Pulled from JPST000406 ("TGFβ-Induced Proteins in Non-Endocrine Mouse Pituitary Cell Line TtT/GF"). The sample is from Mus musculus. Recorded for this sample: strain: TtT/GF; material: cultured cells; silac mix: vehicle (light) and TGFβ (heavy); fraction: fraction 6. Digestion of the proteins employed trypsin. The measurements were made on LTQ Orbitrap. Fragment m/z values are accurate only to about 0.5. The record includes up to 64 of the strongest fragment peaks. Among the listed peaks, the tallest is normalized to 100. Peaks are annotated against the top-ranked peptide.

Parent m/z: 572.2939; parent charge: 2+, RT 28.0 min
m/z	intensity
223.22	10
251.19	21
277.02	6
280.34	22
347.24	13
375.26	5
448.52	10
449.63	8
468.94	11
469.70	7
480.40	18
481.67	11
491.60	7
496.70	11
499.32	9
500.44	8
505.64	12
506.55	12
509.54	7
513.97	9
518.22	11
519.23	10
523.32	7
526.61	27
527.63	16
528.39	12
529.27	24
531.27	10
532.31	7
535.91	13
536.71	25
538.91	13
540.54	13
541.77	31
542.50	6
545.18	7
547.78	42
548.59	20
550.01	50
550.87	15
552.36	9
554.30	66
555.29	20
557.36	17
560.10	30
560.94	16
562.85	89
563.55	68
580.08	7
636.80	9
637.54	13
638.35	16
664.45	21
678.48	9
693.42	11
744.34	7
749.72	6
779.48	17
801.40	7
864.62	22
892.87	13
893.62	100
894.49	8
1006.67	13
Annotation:
- a2, 223.22
- b2, 251.19
- y2, 280.34
- b3-18, 347.24
- b4, 480.40
- precursor-18^2, 562.85
- b6, 638.35
- y6, 664.45
- y7, 779.48
- b8, 864.62
- y8, 893.62
- y8 M+1, 894.49
- y9, 1006.67
Top hit: HINDSAPEVR(+6) - 99%
Formula: C41[13C]6H76N16O17
Cleavages seen: 6 of 9
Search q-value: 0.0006
From protein: Cytoskeleton-associated protein 5 (Ckap5, A2AGT5)
Protein's organism: Mus musculus
Stretches of unproven order: S5-A6, P7-E8, V9-R10